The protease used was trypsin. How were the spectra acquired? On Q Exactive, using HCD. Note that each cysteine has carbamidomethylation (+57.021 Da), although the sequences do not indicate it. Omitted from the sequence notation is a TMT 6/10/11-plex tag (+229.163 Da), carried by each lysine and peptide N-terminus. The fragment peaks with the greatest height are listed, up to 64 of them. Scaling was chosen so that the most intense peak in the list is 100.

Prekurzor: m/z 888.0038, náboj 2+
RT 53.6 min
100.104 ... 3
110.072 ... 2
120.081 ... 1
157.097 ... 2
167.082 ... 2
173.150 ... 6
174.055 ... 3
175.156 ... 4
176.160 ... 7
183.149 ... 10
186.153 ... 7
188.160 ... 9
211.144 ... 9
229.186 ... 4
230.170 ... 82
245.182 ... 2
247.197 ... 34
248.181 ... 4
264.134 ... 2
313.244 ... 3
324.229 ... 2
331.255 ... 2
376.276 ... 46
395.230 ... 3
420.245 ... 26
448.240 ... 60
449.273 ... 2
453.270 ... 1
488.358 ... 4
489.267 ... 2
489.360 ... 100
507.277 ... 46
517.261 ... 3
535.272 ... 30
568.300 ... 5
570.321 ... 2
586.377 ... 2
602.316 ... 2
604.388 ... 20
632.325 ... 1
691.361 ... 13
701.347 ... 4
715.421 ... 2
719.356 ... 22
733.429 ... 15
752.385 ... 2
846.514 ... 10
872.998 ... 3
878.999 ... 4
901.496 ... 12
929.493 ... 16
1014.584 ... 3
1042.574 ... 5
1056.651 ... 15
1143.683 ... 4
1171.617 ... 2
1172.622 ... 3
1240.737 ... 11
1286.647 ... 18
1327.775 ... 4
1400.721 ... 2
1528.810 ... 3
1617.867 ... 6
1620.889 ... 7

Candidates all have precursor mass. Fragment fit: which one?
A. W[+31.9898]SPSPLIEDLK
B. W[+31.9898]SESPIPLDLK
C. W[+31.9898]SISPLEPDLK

Answer: A

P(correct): 0.90
Ion assignments:
- 183.149: PL-CO internal
- 211.144: PL internal
- 230.170: tag ion
- 324.229: PLI internal
- 376.276: y1
- 395.230: PSPL internal
- 420.245: a1
- 448.240: b1
- 453.270: PLIE internal
- 489.360: y2
- 507.277: a2
- 517.261: b2-H2O
- 535.272: b2
- 568.300: PLIED internal
- 586.377: y3-H2O
- 604.388: y3
- 632.325: b3
- 691.361: a4
- 701.347: b4-H2O
- 715.421: y4-H2O
- 719.356: b4
- 733.429: y4
- 846.514: y5
- 878.999: precursor-H2O 2+
- 901.496: a6
- 929.493: b6
- 1014.584: a7
- 1042.574: b7
- 1056.651: y7
- 1143.683: y8
- 1171.617: b8
- 1172.622: b8 M+1
- 1240.737: y9
- 1286.647: b9
- 1327.775: y10